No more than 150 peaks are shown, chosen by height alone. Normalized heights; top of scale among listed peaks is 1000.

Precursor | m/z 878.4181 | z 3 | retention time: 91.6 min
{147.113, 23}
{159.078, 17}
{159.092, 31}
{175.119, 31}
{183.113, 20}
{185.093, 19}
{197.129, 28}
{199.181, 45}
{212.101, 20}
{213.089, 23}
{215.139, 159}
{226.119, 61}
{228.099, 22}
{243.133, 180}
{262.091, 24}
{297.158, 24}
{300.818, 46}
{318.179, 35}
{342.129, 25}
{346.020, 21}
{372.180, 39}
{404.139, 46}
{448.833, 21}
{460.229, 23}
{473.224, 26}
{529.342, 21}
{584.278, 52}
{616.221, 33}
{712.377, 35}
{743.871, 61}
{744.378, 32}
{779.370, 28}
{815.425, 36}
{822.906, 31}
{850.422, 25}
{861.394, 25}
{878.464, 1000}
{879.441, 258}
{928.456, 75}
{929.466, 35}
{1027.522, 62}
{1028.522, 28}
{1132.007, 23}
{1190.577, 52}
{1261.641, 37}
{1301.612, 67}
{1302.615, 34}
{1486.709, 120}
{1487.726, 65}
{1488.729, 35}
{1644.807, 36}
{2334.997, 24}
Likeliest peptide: LEETC(cam)GWLSAPQAYVSEKHEGNK
Reliability: near certain
Calculated monoisotopic mass: 2632.2228 Da
Matched intensity: 39%
Bond coverage: 13 of 22
Neutral mass: 2632.232 Da
Ion assignments:
m/z 243.133: b_2
m/z 215.139: a_2
m/z 1486.709: y_13
m/z 928.456: y_8
m/z 1027.522: y_9
m/z 743.871: y_13++
m/z 226.119: internal PQ
m/z 584.278: y_5
m/z 1190.577: y_10
m/z 404.139: internal C(cam)GW
m/z 372.180: b_3
m/z 1261.641: y_11
m/z 1644.807: y_15
m/z 929.466: y_8 isotope
m/z 318.179: y_3
m/z 712.377: y_6
m/z 744.378: y_13++ isotope
m/z 822.906: y_15++
m/z 159.092: W immonium
m/z 1028.522: y_9 isotope
m/z 473.224: b_4
m/z 297.158: internal APQ
m/z 147.113: y_1
m/z 159.078: internal SA

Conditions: The sample analysed here came from Rattus norvegicus. Sample conditions: strain: Sprague-Dawley; material: liver; treatment: none (standard diet alone); dose: 0 mg/kg body weight; medium: standard diet; time: 12 weeks. The digesting enzyme was trypsin. Acquisition details: instrument Q Exactive, fragmentation HCD.